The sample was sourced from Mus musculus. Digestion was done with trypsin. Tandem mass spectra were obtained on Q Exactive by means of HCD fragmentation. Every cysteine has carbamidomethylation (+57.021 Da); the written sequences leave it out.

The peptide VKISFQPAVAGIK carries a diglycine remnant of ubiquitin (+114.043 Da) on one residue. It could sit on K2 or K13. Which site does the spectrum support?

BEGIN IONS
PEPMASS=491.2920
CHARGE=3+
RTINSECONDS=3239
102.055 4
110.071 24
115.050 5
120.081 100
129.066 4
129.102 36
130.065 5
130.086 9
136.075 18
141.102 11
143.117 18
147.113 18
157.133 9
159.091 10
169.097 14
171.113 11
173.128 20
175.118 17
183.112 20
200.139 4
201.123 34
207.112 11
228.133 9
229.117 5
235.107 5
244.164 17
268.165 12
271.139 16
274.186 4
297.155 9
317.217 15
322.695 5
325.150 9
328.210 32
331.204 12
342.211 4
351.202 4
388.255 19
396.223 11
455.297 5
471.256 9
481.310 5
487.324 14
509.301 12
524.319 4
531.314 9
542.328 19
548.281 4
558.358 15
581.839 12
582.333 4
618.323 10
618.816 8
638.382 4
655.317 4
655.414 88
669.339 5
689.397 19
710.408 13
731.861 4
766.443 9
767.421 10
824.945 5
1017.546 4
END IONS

The peptide is VK(+114.04)ISFQPAVAGIK; the site is K2. Judged by y7 2+ at 328.210, y7 at 655.414 and b5 at 689.397, the fit is to K2 and not to K13.

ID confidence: 99%
Peaks accounted for: 120.081 (imm F), 129.066 (internal AG), 129.102 (y1-H2O), 130.086 (y1-NH3), 141.102 (internal PA-CO), 143.117 (internal AV-CO), 147.113 (y1), 169.097 (internal PA), 171.113 (internal AV), 173.128 (internal IS-CO), 183.112 (internal IS-H2O), 201.123 (internal IS), 207.112 (internal SF-CO), 228.133 (internal VAG), 235.107 (internal SF), 244.164 (y5 2+), 268.165 (internal PAV), 297.155 (internal QPA), 317.217 (y3), 328.210 (y7 2+), 342.211 (b2), 388.255 (y4), 396.223 (internal QPAV), 455.297 (b3), 487.324 (y5), 524.319 (b4-H2O), 542.328 (b4), 558.358 (y6), 638.382 (y7-NH3), 655.414 (y7), 689.397 (b5), 766.443 (y8-NH3)